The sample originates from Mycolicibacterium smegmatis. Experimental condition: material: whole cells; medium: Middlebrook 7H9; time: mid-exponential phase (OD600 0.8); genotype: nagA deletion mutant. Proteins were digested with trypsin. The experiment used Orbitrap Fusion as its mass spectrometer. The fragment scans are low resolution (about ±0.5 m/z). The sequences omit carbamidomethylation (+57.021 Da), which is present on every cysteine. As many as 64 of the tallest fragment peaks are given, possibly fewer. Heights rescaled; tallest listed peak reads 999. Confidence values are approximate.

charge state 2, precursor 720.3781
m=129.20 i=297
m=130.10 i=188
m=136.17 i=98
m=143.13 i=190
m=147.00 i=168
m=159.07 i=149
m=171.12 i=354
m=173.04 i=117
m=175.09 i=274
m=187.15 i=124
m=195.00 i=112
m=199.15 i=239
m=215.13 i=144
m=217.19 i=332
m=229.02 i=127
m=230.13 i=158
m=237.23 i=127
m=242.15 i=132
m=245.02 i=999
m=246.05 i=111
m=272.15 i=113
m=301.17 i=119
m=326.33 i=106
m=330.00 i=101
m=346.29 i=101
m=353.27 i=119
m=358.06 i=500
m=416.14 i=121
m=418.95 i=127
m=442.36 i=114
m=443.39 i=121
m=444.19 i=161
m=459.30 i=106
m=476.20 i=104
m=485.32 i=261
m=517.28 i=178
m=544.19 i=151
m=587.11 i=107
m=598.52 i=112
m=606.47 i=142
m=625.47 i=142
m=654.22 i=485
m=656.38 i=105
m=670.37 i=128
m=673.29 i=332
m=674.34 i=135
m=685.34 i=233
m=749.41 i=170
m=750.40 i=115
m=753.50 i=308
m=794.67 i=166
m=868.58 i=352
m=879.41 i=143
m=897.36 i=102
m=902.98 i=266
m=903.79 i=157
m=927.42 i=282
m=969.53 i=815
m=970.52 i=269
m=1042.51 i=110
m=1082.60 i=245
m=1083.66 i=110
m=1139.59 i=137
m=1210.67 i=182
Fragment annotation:
- b2, 245.02
- y9, 969.53
- b3, 358.06
- y6, 654.22
- y8, 868.58
- a2, 217.19
- y7, 753.50
- y1, 175.09
- y9 M+1, 970.52
- y9^2, 485.32
- y10, 1082.60
- y5, 517.28
- a5, 544.19
- y4, 416.14
- y11^2, 598.52
- y10 M+1, 1083.66
Matches: {"DELITDVHTAAVR": "99%"}
PTMs: none | Formula: C61H102N18O22 | Calculated mass: 1438.7416 Da | Explained intensity: 43% | Cleavages seen: 9 of 12 | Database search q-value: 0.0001 | Protein: SIMPL domain-containing protein (MSMEG_6215, A0R5J6) | Protein positions: 152-164 | Protein's organism: Mycolicibacterium smegmatis | Measured neutral mass: 1438.742 Da | Residues whose order the peaks leave open: D1-E2, A10-V12